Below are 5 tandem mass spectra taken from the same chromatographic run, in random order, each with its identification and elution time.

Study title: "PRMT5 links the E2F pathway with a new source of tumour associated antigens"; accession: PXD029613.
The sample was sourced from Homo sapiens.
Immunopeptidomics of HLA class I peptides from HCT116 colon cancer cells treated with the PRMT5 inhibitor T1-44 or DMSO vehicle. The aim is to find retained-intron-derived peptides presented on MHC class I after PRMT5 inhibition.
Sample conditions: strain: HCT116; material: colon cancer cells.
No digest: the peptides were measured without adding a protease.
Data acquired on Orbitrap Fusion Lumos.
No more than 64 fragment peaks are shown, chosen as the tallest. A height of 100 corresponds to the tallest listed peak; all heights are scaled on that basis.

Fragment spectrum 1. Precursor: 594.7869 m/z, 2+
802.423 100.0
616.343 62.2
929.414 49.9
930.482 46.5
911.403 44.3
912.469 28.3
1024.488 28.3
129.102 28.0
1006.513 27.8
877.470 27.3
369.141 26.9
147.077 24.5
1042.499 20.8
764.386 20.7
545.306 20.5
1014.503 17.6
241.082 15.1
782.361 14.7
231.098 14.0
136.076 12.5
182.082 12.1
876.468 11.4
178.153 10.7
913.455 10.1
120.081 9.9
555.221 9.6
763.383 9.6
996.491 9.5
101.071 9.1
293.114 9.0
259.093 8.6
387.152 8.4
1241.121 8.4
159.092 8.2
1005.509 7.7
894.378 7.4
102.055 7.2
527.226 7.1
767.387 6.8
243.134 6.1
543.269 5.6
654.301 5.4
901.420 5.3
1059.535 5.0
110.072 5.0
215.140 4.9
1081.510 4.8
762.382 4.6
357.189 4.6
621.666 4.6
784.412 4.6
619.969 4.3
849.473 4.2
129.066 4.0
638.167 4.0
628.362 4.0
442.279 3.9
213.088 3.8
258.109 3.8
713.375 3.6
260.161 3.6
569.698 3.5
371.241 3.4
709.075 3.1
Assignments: y2 147.077, y3 260.161, y5 545.306, y6 616.343, y7 802.423, y8 930.482, y9 1059.535, b2 259.093, b3 387.152, b7 929.414, b8 1042.499, y2-H2O 129.066, y7-H2O 784.412, y8-H2O 912.469, y8-NH3 913.455, b2-H2O 241.082, b3-H2O 369.141, b4-H2O 555.221, b6-H2O 782.361, b7-H2O 911.403, b8-H2O 1024.488, b9-H2O 1081.510, a1 102.055, a2 231.098, a7 901.420, a8 1014.503, internal-EI-CO 215.140, internal-EI 243.134, internal-EQ 258.109, internal-ARE 357.189, internal-WARE 543.269, imm Q 101.071, imm W 159.092
Putative peptide: EEQWAREIGA [99%]
Retention time: 55.7 min

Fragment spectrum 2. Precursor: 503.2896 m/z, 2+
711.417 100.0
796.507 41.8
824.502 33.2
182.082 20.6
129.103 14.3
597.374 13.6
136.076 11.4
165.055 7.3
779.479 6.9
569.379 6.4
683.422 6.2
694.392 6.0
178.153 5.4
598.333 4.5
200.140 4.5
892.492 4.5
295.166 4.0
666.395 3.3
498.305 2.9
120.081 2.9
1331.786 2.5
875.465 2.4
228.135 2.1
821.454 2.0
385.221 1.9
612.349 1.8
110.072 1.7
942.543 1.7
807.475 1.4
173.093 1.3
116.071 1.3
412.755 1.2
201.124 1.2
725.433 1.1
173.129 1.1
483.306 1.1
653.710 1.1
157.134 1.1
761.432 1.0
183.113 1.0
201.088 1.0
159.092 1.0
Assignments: y1 182.082, y2 295.166, y7 892.492, b3 385.221, b4 498.305, b5 597.374, b6 711.417, b7 824.502, b7(2+) 412.755, y7-NH3 875.465, b6-NH3 694.392, b7-NH3 807.475, a2 201.124, a5 569.379, a6 683.422, a7 796.507, internal-NI-CO 200.140, internal-NI 228.135, internal-RLVN 483.306, imm Y 136.076
Putative peptide: IDRLVNIY [99%]
Retention time: 59.7 min

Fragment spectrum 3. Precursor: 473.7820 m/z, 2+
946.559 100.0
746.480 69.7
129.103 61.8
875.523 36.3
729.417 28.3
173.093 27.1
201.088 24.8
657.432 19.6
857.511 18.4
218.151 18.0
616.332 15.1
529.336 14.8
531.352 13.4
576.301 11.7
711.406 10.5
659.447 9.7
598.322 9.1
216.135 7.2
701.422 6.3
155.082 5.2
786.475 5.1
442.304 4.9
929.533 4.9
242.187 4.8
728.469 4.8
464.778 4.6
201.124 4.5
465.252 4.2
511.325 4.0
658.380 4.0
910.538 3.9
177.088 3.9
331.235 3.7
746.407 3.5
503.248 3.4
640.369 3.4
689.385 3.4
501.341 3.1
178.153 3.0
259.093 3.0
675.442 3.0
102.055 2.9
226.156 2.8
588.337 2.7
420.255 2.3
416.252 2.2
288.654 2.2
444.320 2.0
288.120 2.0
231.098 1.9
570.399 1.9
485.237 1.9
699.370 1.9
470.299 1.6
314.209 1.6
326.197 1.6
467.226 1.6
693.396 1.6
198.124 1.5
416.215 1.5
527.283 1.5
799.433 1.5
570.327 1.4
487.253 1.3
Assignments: y2 218.151, y3 331.235, y4 444.320, y5 531.352, y6 659.447, y7 746.480, y8 875.523, b2 201.088, b3 288.120, b4 416.215, b5 503.248, b6 616.332, b7 729.417, b8 857.511, y2-NH3 201.124, y3-NH3 314.209, y7-H2O 728.469, b5-H2O 485.237, b6-H2O 598.322, b7-H2O 711.406, b8-H2O(2+) 420.255, a2 173.093, a6 588.337, a7 701.422, precursor-H2O(2+) 464.778, precursor 946.559, internal-SK-H2O 198.124, internal-SK 216.135, internal-LK 242.187, internal-SKSL 416.252, internal-KSLL 442.304, imm E 102.055
Putative peptide: AESKSLLKA [99%]
Retention time: 29.7 min

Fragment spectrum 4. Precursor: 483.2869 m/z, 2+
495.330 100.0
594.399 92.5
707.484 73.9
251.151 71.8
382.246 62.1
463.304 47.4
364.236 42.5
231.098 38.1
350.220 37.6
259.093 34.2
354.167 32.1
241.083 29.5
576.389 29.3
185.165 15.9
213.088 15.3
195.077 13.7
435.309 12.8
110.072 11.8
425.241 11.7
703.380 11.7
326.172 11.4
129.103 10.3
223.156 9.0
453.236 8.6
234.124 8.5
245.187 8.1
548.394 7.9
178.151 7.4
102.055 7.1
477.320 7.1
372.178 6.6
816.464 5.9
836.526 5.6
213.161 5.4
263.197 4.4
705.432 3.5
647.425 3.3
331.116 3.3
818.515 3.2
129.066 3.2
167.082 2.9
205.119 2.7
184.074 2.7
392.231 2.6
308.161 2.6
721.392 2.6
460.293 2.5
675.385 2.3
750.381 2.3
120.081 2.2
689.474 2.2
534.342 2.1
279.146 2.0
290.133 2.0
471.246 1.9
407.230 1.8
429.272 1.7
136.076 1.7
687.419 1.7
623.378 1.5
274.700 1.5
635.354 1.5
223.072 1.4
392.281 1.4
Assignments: y2 245.187, y3 382.246, y4 495.330, y5 594.399, y6 707.484, y7 836.526, b2 259.093, b3 372.178, b4 471.246, b6 721.392, y3-H2O 364.236, y4-H2O 477.320, y7-H2O 818.515, b2-H2O 241.083, b3-H2O 354.167, b4-H2O 453.236, b6-H2O 703.380, b7-H2O 816.464, a1 102.055, a2 231.098, internal-LV-CO 185.165, internal-LV 213.161, internal-LH-CO 223.156, internal-LH 251.151, internal-VLH 350.220, internal-LVLH 463.304, imm H 110.072
Putative peptide: EELVLHLL [99%]
Retention time: 78.5 min

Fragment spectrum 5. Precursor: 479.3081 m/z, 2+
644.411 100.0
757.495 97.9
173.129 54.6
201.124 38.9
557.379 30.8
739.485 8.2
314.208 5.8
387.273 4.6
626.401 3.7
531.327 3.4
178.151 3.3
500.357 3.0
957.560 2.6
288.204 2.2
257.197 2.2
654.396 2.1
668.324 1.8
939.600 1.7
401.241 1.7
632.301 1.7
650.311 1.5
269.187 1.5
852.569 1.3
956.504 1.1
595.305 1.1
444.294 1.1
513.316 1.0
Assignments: y2 288.204, y3 387.273, y4 500.357, y5 557.379, y6 644.411, y7 757.495, b2 201.124, b3 314.208, b4 401.241, y6-H2O 626.401, y7-H2O 739.485, y8-H2O 852.569, a2 173.129
Putative peptide: SLLSGLVRL [99%]
Retention time: 78.6 min